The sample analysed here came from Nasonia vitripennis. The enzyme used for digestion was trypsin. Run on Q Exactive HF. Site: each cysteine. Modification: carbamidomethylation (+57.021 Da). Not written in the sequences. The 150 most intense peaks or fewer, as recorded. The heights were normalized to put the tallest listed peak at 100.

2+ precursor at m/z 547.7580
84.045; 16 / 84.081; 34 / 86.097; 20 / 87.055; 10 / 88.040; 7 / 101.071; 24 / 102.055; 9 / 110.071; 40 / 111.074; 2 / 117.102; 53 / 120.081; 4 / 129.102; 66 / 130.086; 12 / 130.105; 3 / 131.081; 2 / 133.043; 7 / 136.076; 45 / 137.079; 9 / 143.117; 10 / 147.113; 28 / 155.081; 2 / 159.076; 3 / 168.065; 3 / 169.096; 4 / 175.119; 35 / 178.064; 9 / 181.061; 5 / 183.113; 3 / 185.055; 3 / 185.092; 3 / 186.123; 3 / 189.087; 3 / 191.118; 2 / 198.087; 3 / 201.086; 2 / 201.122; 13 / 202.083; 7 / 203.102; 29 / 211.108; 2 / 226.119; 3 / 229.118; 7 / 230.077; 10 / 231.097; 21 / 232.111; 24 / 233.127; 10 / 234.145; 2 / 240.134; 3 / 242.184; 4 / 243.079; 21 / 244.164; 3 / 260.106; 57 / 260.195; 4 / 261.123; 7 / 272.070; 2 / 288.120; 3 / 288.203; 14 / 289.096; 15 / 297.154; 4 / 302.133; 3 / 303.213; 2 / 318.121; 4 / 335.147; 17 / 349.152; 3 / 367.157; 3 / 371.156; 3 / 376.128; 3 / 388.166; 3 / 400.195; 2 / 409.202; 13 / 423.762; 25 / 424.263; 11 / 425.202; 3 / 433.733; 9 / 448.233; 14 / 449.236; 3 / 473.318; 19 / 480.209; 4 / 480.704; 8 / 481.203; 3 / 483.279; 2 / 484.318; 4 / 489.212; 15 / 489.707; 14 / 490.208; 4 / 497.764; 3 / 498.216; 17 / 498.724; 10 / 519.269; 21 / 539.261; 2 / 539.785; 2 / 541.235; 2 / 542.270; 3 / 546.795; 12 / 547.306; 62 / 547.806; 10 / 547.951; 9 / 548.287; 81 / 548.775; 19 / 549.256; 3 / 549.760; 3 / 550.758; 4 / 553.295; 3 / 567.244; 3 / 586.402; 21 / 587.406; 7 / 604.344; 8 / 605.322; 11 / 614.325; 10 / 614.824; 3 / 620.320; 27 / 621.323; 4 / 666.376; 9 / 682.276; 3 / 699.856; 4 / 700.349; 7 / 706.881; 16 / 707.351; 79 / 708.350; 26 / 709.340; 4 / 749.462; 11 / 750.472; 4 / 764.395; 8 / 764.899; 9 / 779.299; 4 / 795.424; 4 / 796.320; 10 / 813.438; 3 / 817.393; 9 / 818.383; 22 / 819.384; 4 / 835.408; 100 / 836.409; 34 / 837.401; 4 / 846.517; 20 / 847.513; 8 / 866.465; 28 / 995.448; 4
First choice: VCQSTAICR (confidence 99%)
Mods: only the fixed ones; Elemental formula: C42H75N15O15S2; Calculated monoisotopic mass: 1093.5008 Da; Error: +0.5 ppm; Explained intensity: 36%; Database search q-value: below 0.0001; Species: Nasonia vitripennis; Order not fixed by the main ion series: none
Annotated peaks: y7 835.408; y6 707.351; b2 260.106; y1 175.119; y7 isotope 836.409; y5 620.320; y6 isotope 708.350; Imm-Q 101.071; a2 232.111; y7-NH3 818.383; y4 519.269; Imm-L/I 86.097; y2 335.147; y8 2+ 498.216; Imm-Q-NH3 84.045; y8-H2O 2+ 489.212; y8-NH3 2+ 489.707; y3 448.233; y7-H2O 2+ 409.202; y7-H2O 817.393; Imm-C(cam) 133.043; y7-NH3 isotope 819.384; y5 isotope 621.323; y2-NH3 318.121; y8-NH3 2+ isotope 490.208; y8 995.448; b3 388.166; y3 isotope 449.236; internal CQS 376.128